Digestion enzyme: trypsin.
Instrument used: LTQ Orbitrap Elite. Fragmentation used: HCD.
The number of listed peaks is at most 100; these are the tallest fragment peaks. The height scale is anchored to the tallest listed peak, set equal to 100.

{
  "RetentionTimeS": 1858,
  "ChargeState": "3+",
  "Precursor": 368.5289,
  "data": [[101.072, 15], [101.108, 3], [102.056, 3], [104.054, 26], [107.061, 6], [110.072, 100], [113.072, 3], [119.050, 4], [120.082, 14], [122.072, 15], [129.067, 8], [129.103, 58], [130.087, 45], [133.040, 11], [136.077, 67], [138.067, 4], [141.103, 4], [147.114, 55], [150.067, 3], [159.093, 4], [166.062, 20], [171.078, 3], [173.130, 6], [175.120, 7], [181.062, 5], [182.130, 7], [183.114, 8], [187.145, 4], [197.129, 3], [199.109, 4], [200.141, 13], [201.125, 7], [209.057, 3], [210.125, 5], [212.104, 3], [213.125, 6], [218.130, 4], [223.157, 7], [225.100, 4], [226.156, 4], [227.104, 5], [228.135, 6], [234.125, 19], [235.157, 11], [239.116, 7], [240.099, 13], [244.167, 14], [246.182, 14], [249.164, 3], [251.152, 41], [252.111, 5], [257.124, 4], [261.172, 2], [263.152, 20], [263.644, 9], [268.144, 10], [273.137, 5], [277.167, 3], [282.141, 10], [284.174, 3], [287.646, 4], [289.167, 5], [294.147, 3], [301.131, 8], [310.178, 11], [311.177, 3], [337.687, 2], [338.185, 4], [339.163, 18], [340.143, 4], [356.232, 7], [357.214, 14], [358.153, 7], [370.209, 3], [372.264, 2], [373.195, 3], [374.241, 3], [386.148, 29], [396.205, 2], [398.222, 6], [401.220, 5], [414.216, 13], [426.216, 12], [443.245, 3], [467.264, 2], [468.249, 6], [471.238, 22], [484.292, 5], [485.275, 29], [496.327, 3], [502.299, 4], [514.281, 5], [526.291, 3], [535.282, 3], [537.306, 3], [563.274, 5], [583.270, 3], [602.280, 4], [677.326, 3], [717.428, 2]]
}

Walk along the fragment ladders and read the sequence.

The precursor appears at m/z 368.5289 with charge 3+; its neutral mass is 1102.565 Da.

Beginning at water plus a proton (19.018), read the y ions from the C-terminus:
y1 147.114: +128.096 = K
y2 246.182: +99.068 = V
y3 374.241: +128.059 = Q
y4 502.299: +128.058 = Q
Going from the last y ion to the whole peptide (MH+): 601.27 = a gap, left open

b series, read from the N-terminus, starting from a proton (1.007):
b2 251.152: +250.145 = a mass that would fit H + L/I
b3 414.216: +163.064 = Y
b4 471.238: +57.022 = G
b5 602.280: +131.042 = M

What the steps support is {250.145}YGMQQVK; they leave the rest open.

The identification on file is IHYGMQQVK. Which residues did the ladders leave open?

IH weighs 250.143, for the gap of 250.145.
Its calculated mass is 1102.559 Da, and the precursor gives 1102.565.

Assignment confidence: almost certain, 99%
Annotation: 101.072 Q immonium | 101.108 K immonium | 104.054 M immonium | 110.072 H immonium | 129.103 y1-18 | 130.087 y1-17 | 136.077 Y immonium | 147.114 y1 | 200.141 QV-28 internal | 223.157 a2 | 228.135 QV internal | 246.182 y2 | 251.152 b2 | 257.124 QQ internal | 273.137 HY-28 internal | 301.131 HY internal | 356.232 y3-18 | 357.214 y3-17 | 358.153 HYG internal | 374.241 y3 | 396.205 b3-18 | 414.216 b3 | 443.245 a4 | 471.238 b4 | 484.292 y4-18 | 485.275 y4-17 | 502.299 y4 | 602.280 b5